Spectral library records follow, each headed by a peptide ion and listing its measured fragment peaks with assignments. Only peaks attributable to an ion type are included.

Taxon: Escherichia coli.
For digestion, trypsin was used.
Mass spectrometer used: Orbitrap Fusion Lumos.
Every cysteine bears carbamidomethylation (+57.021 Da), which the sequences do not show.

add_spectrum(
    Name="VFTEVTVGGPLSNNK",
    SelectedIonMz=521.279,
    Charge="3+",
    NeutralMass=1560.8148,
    mz=[786.410, 336.687, 672.367, 659.340, 462.231, 729.389, 365.198, 219.149, 575.315, 393.709, 677.350, 885.478, 247.144, 872.451, 443.243, 477.234],
    int=[100, 83, 46, 39, 39, 26, 24, 22, 20, 20, 17, 15, 12, 11, 11, 9],
    label=["y8", "y6²⁺", "y6", "b6-H2O", "y4", "y7", "y7²⁺", "a2", "y5", "y8²⁺", "b6", "y9", "b2", "b9-H2O", "y9²⁺", "b4"]
)
Posterior probability: 99%

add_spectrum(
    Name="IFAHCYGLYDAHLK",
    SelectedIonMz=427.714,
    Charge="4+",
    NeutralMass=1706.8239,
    mz=[746.383, 532.254, 583.320, 483.231, 849.370, 233.165, 373.695, 468.293, 234.650, 209.103, 324.130, 397.256, 261.160, 487.194, 260.197, 688.824, 459.552, 916.488, 437.214, 279.097, 356.172, 251.150, 821.375, 620.295, 859.467],
    int=[100, 95, 84, 56, 45, 42, 38, 33, 21, 19, 18, 16, 13, 12, 12, 12, 11, 11, 11, 10, 9, 9, 9, 8, 8],
    label=["y6", "y13³⁺", "y5", "y12³⁺", "b7", "a2", "y6²⁺", "y4", "y4²⁺", "AH internal", "DAH internal", "y3", "b2", "YDAH internal", "y2", "y11²⁺", "y11³⁺", "y8", "DAHL internal", "YD internal", "FAH internal", "HL internal", "a7", "y10²⁺", "y7"]
)
Posterior probability: 99%

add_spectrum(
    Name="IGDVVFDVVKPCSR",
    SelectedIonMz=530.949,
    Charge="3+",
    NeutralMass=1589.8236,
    mz=[739.377, 710.866, 603.819, 554.284, 519.234, 653.353, 286.140, 1107.560, 171.113, 647.329, 746.398, 960.492, 357.213, 272.124, 480.750, 845.465, 385.208, 371.193, 423.237, 362.171, 461.240],
    int=[100, 41, 39, 24, 16, 15, 12, 11, 11, 9, 9, 8, 7, 7, 5, 5, 5, 5, 3, 3, 3],
    label=["y13²⁺", "y12²⁺", "y10²⁺", "y9²⁺", "y4", "y11²⁺", "b3", "y9", "b2", "y5", "y6", "y8", "a4", "GDV internal", "y8²⁺", "y7", "b4", "GDVV internal", "y7²⁺", "VFD internal", "DVVF internal"]
)
Posterior probability: 99%

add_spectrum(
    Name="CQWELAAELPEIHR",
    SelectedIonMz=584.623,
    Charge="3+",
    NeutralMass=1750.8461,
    mz=[651.357, 326.182, 988.419, 788.340, 859.376, 764.442, 732.888, 289.096, 732.386, 717.303, 893.484, 578.952, 382.724, 964.521, 425.262, 604.218, 554.305, 201.087, 175.119, 578.620, 1101.503, 574.825, 312.178, 475.176, 1035.557, 639.347, 482.764, 272.124],
    int=[100, 37, 22, 15, 12, 12, 12, 10, 10, 10, 9, 9, 8, 7, 7, 6, 6, 6, 5, 5, 4, 4, 4, 3, 3, 3, 2, 2],
    label=["y5", "y5²⁺", "b8", "b6", "b7", "y6", "y12²⁺+i", "b2", "y12²⁺", "b5", "y7", "prec-NH3³⁺", "y6²⁺", "y8", "y3", "b4", "y4", "AE internal", "y1", "prec-H2O³⁺", "b9", "y10²⁺", "y2", "b3", "y9", "y11²⁺", "y8²⁺", "AAE internal"]
)
Posterior probability: 99%

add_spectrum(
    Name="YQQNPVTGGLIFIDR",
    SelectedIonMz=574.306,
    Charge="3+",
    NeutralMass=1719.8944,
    mz=[991.557, 550.298, 663.382, 534.231, 890.509, 945.442, 1058.526, 631.283, 403.230, 833.488, 730.352, 332.195, 568.302, 496.282, 175.119, 292.129, 614.257, 290.146, 776.467],
    int=[100, 73, 47, 41, 34, 25, 25, 23, 17, 12, 12, 11, 9, 8, 8, 8, 6, 5, 5],
    label=["y9", "y4", "y5", "b4", "y8", "b9", "b10", "b5", "y3", "y7", "b6", "y5²⁺", "prec-H2O³⁺", "y9²⁺", "y1", "b2", "b5-NH3", "y2", "y6"]
)
Posterior probability: 99%